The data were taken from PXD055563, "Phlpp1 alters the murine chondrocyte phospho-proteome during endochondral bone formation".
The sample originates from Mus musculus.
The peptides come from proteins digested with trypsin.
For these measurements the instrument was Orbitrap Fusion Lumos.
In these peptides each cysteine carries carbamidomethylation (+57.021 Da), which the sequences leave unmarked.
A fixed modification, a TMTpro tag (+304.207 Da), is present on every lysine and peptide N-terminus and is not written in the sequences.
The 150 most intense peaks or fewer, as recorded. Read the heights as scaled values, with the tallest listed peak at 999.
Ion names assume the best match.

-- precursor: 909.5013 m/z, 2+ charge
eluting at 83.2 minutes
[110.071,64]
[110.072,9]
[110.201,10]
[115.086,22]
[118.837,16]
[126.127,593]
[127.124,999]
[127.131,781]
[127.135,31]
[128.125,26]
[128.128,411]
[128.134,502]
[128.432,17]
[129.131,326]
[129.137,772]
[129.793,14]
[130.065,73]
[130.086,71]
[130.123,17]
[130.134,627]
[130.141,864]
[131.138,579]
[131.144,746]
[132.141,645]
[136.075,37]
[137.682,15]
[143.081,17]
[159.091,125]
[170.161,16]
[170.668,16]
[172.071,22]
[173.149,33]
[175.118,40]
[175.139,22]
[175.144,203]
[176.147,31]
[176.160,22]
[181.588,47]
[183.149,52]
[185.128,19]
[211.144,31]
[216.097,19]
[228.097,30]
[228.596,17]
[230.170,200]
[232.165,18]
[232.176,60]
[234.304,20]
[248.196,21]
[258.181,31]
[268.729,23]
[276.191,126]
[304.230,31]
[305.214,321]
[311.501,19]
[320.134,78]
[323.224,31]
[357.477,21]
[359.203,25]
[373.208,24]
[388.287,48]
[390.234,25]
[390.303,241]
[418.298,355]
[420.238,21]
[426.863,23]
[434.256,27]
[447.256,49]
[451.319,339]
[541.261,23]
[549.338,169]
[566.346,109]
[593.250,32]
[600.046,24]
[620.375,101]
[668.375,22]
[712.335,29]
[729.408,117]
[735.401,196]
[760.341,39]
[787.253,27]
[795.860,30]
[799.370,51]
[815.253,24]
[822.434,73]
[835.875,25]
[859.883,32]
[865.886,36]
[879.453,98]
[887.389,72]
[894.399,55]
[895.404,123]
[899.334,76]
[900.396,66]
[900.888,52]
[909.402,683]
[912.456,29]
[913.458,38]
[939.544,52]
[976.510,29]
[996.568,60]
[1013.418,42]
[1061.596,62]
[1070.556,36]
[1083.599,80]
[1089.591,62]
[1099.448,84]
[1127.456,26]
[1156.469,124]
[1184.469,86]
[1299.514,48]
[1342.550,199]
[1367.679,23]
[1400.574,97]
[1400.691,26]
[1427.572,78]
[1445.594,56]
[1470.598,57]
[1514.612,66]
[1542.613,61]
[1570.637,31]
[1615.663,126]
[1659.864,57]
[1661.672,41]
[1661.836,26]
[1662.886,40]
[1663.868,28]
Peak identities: 451.32 -> y1 +K, 566.35 -> y2 +D, 729.41 -> y3 +Y, 939.54 -> y5 +PI, 996.57 -> y6 +G, 1083.60 -> y7 +S, 1400.69 -> y10 +MAD, 418.30 -> b1 +I, 549.34 -> b2 +M, 620.38 -> b3 +A, 735.40 -> b4 +D, 822.43 -> b5 +S, 879.45 -> b6 +G, 976.51 -> b7 +P, 1089.59 -> b8 +I, 1367.68 -> b10 +YD, 390.30 -> a1, 1061.60 -> a8, 136.08 -> immonium Y, 305.21 -> intact tag, 126.13 -> reporter, 127.12 -> reporter, 127.13 -> reporter, 127.14 -> reporter, 128.13 -> reporter, 128.13 -> reporter, 128.13 -> reporter, 129.13 -> reporter, 129.14 -> reporter, 130.13 -> reporter, 130.14 -> reporter, 131.14 -> reporter, 131.14 -> reporter, 132.14 -> reporter
First choice: IMADSGPIYDK (very strong, 99%)
PTMs: only the fixed ones
Monoisotopic mass: 1816.9890 Da
Backbone bonds with an ion: 10 of 10
Protein match: Thrombospondin-1 (Thbs1, P35441)
Residues: 1131-1141